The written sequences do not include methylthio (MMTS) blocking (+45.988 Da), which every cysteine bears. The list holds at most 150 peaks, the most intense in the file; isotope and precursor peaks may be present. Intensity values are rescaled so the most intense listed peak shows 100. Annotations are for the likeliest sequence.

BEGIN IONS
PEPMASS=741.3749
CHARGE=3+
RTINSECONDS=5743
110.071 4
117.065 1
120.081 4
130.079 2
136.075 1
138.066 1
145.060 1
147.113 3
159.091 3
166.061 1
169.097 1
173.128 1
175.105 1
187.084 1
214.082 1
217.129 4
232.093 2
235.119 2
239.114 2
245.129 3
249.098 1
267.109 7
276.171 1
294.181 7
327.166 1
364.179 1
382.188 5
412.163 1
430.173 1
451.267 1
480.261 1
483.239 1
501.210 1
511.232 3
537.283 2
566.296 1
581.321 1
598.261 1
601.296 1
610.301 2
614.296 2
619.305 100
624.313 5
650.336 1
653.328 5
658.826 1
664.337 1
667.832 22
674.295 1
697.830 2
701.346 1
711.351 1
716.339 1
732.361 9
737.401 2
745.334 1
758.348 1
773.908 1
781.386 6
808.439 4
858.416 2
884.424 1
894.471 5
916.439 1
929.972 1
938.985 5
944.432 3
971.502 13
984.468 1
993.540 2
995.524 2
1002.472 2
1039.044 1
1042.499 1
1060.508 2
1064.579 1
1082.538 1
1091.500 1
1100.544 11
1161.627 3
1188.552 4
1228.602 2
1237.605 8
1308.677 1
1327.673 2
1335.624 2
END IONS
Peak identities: 147.113 [y1], 294.181 [y2], 480.261 [y3], 537.283 [y4], 624.313 [y5], 737.401 [y6], 808.439 [y7], 971.502 [y8], 1100.544 [y9], 1237.605 [y10], 619.305 [y10(2+)], 667.832 [y11(2+)], 276.171 [y2-H2O], 1082.538 [y9-H2O], 610.301 [y10-H2O(2+)], 658.826 [y11-H2O(2+)], 732.361 [y12-H2O(2+)], 117.065 [int. SG-CO], 145.060 [int. SG], 235.119 [int. PH], 239.114 [int. HE-CO], 245.129 [int. FP], 249.098 [int. HE-H2O], 267.109 [int. HE], 382.188 [int. FPH], 412.163 [int. HEY-H2O], 430.173 [int. HEY], 501.210 [int. HEYA], 511.232 [int. FPHE], 598.261 [int. PHEYA], 711.351 [int. PHEYAI], 110.071 [imm H], 120.081 [imm F], 136.075 [imm Y], 159.091 [imm W]
Putative IDs:
#1 ELGGGAQKFPHEYAISGWFK [0.99]
Elemental formula: C105H148N26O28
Matched intensity: 73%
Cleavages seen: 11 of 19
Observed mass: 2221.103 Da
Stretches of unproven order: E1-F9

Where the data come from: Digest: trypsin. Recorded on LTQ Orbitrap Elite.